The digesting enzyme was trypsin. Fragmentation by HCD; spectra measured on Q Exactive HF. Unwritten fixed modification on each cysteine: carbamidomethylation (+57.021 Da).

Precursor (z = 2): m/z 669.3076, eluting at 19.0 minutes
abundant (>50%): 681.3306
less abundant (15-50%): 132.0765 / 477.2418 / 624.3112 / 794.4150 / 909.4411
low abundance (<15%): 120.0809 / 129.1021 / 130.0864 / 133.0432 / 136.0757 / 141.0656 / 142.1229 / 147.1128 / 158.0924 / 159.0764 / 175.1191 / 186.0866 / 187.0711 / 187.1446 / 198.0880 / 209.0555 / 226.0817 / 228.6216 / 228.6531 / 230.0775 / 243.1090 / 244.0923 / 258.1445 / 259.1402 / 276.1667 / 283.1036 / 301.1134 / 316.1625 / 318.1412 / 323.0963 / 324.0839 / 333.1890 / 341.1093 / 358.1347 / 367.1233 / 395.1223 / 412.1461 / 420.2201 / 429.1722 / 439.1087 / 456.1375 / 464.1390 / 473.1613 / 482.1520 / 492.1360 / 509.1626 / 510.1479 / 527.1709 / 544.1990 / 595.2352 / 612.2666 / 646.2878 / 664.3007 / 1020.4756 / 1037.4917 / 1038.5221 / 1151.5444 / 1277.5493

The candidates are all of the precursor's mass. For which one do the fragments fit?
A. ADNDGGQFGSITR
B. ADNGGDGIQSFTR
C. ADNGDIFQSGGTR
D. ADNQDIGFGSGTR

Best fit: D
Ion matches (b and y): 7 for A, 7 for B, 10 for C and 15 for D.

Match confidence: confident
Ion assignments: 120.0809 = imm(F), 158.0924 = y1-NH3, 159.0764 = a2, 175.1191 = y1, 187.0711 = b2, 230.0775 = int(DN), 243.1090 = int(NQ), 244.0923 = int(QD), 259.1402 = y2-NH3, 276.1667 = y2, 283.1036 = b3-H2O, 301.1134 = b3, 316.1625 = y3-NH3, 333.1890 = y3, 358.1347 = int(DNQ), 412.1461 = b4-NH3, 420.2201 = y4, 429.1722 = b4, 473.1613 = int(DNQD), 477.2418 = y5, 527.1709 = b5-NH3, 544.1990 = b5, 624.3112 = y6, 664.3007 = y7-NH3, 681.3306 = y7, 794.4150 = y8, 909.4411 = y9, 1020.4756 = y10-NH3, 1037.4917 = y10, 1151.5444 = y11